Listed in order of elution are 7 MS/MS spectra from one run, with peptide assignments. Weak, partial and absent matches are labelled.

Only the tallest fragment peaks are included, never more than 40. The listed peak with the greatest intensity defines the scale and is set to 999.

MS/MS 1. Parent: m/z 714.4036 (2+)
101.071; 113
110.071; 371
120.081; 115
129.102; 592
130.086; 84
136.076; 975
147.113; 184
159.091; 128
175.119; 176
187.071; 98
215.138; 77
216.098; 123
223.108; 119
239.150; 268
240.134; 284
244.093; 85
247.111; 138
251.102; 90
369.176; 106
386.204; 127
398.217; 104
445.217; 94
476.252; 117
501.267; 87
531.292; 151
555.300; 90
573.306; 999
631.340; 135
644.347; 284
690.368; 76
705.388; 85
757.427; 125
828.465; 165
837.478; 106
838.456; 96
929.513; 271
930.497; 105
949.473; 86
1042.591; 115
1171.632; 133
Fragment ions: 101.071 (a1) | 129.102 (y1-H2O) | 130.086 (y1-NH3) | 147.113 (y1) | 215.138 (internal-IT) | 239.150 (b2-H2O) | 240.134 (b2-NH3) | 369.176 (b3-NH3) | 386.204 (b3) | 476.252 (y4) | 555.300 (y5-H2O) | 573.306 (y5) | 644.347 (y6) | 705.388 (p-H2O++) | 757.427 (y7) | 828.465 (y8) | 837.478 (b8-H2O) | 838.456 (b8-NH3) | 929.513 (y9) | 1042.591 (y10) | 1171.632 (y11)
Leading candidate: QKEITALAPPTMK 99%
Peptide ends: one end was not made by the enzyme | Order not fixed by the main ion series: Q1-K2, P10-M12

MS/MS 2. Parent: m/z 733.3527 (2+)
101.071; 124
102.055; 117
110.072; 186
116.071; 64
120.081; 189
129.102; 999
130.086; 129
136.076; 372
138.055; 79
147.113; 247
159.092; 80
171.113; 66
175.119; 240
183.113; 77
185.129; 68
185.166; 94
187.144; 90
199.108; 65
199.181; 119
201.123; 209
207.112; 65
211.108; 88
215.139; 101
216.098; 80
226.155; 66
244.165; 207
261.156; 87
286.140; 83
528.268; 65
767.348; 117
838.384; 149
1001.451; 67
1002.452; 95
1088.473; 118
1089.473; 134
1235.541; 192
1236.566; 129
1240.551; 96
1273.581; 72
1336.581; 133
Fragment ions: 101.071 (immonium Q) | 102.055 (immonium E) | 120.081 (immonium F) | 136.076 (immonium Y) | 175.119 (y1) | 767.348 (y6) | 838.384 (y7) | 1001.451 (y8) | 1002.452 (y8 isotope) | 1088.473 (y9) | 1089.473 (y9 isotope) | 1235.541 (y10) | 1273.581 (b11-NH3) | 1336.581 (y11)
Leading candidate: KTFSYAGFEMQR isolated at M+1 99%
Order not fixed by the main ion series: G7-Q11

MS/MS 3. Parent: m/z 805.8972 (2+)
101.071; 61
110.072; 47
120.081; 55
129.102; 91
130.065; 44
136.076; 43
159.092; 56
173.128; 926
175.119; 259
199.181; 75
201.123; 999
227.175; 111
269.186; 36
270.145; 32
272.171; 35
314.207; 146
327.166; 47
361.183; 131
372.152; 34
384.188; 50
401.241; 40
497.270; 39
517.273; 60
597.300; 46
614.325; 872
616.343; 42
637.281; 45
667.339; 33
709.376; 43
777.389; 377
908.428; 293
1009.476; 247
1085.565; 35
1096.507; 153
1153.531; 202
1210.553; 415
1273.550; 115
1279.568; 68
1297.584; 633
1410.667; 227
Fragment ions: 120.081 (immonium F) | 173.128 (a2) | 175.119 (y1) | 201.123 (b2) | 314.207 (b3) | 361.183 (y3) | 401.241 (b4) | 497.270 (b6-H2O) | 517.273 (y5) | 597.300 (y6-NH3) | 614.325 (y6) | 908.428 (y8) | 1009.476 (y9) | 1096.507 (y10) | 1153.531 (y11) | 1210.553 (y12) | 1279.568 (y13-H2O) | 1297.584 (y13) | 1410.667 (y14)
Leading candidate: TVLSGGSTM[Oxidation]FPGVADR 98%
Peptide ends: one end was not made by the enzyme | Order not fixed by the main ion series: T1-V2, M9-F10, G12-V13, A14-D15

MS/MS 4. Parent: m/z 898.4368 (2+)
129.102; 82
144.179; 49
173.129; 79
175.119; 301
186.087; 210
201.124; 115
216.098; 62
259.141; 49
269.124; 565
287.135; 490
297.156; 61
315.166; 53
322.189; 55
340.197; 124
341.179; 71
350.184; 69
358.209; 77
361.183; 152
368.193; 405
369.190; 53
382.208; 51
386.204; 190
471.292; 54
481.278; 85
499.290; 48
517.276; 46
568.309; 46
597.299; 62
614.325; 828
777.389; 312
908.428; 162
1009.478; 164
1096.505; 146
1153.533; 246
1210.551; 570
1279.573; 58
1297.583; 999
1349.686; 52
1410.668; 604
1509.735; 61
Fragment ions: 173.129 (internal-TV-CO) | 175.119 (y1) | 186.087 (b2) | 201.124 (internal-TV) | 216.098 (internal-NT) | 259.141 (a3) | 269.124 (b3-H2O) | 287.135 (b3) | 297.156 (internal-NTV-H2O) | 315.166 (internal-NTV) | 358.209 (a4) | 361.183 (y3) | 368.193 (b4-H2O) | 386.204 (b4) | 471.292 (a5) | 481.278 (b5-H2O) | 499.290 (b5) | 517.276 (y5) | 568.309 (b6-H2O) | 597.299 (y6-NH3) | 614.325 (y6) | 908.428 (y8) | 1009.478 (y9) | 1096.505 (y10) | 1153.533 (y11) | 1210.551 (y12) | 1279.573 (y13-H2O) | 1297.583 (y13) | 1410.668 (y14) | 1509.735 (y15)
Leading candidate: ANTVLSGGSTM[Oxidation]FPGVADR 98%
Peptide ends: one end was not made by the enzyme | Order not fixed by the main ion series: A1-N2, M11-F12, G14-V15, A16-D17

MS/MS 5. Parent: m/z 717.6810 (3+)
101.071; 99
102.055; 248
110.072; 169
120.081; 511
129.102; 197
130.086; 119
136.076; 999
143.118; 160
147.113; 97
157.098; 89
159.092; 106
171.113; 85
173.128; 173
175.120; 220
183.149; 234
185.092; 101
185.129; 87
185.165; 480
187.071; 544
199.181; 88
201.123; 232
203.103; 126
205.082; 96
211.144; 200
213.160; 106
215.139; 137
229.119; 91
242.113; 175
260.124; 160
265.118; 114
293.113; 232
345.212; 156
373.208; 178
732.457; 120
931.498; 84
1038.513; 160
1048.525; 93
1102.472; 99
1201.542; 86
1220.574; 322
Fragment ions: 102.055 (immonium E) | 110.072 (immonium H) | 120.081 (immonium F) | 129.102 (internal-GV-CO) | 136.076 (immonium Y) | 143.118 (internal-GI-CO) | 157.098 (internal-GV) | 171.113 (internal-GI) | 173.128 (internal-TV-CO) | 183.149 (internal-PI-CO) | 185.092 (b2-H2O) | 185.165 (internal-IV-CO) | 187.071 (y2-H2O) | 201.123 (internal-TV) | 203.103 (b2) | 205.082 (y2) | 211.144 (internal-PI) | 213.160 (internal-IV) | 242.113 (b3-H2O) | 260.124 (b3) | 265.118 (internal-YE-CO) | 293.113 (internal-YE) | 345.212 (a4) | 373.208 (b4)
Leading candidate: TTGIVFDSGDGVSHTVPIYEG 90%
Peptide ends: one end was not made by the enzyme | Order not fixed by the main ion series: V5-Y19, E20-G21

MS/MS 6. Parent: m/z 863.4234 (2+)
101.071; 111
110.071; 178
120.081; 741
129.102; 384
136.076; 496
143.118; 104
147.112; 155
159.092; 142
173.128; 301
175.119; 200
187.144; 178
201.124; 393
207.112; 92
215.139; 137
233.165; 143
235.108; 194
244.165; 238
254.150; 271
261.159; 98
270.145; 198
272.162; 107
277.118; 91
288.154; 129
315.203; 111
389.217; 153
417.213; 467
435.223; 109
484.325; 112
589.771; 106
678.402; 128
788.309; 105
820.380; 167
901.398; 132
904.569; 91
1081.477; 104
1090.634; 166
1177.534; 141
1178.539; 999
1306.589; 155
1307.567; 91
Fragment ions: 120.081 (immonium F) | 129.102 (y1-H2O) | 147.112 (y1) | 173.128 (a2) | 201.124 (b2) | 207.112 (internal-SF-CO) | 233.165 (internal-FI-CO) | 235.108 (internal-SF) | 261.159 (internal-FI) | 270.145 (b3-H2O) | 277.118 (y2-NH3) | 288.154 (b3) | 417.213 (b4-H2O) | 435.223 (b4) | 589.771 (y10++) | 1081.477 (y9) | 1178.539 (y10)
Leading candidate: SISFIPPDGEFELM[Oxidation]K 90%
Order not fixed by the main ion series: S1-I2, P7-M14

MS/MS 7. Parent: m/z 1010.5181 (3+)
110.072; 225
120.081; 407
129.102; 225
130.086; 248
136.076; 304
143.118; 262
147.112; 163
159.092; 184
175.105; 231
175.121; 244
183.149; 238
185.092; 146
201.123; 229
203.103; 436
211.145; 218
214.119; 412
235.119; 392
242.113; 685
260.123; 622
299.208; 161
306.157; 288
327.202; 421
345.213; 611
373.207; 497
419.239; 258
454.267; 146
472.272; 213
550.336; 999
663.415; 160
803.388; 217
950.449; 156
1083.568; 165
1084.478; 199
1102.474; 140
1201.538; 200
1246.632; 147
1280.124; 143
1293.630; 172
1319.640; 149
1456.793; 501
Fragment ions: 110.072 (immonium H) | 120.081 (immonium F) | 136.076 (immonium Y) | 175.105 (a2) | 183.149 (internal-PI-CO) | 185.092 (b2-H2O) | 201.123 (internal-TV) | 203.103 (b2) | 211.145 (internal-PI) | 235.119 (internal-PH) | 242.113 (b3-H2O) | 260.123 (b3) | 306.157 (internal-PHA) | 345.213 (a4) | 373.207 (b4) | 419.239 (internal-ALPH) | 454.267 (b5-H2O) | 472.272 (b5) | 550.336 (y5) | 663.415 (y6) | 803.388 (b8-H2O) | 1083.568 (y10) | 1246.632 (y11) | 1280.124 (b25-H2O++) | 1456.793 (y13)
Leading candidate: TTGIVFDSGDGVSHTVPIYEGYALPHAII 45% or TTGIVFDSGDGVSHTVPIYEGYALPHAIL 45%

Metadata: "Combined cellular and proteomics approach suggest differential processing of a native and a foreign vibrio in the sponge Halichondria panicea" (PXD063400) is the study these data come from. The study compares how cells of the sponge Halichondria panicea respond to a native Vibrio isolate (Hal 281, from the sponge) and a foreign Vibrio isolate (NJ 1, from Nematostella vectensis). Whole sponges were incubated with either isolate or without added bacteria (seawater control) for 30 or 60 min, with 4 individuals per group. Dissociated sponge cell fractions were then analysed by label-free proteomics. The sample: organism: Halichondria panicea; material: dissociated sponge cells. enzyme=trypsin. MS instrument: Q Exactive Plus | fragmentation: HCD.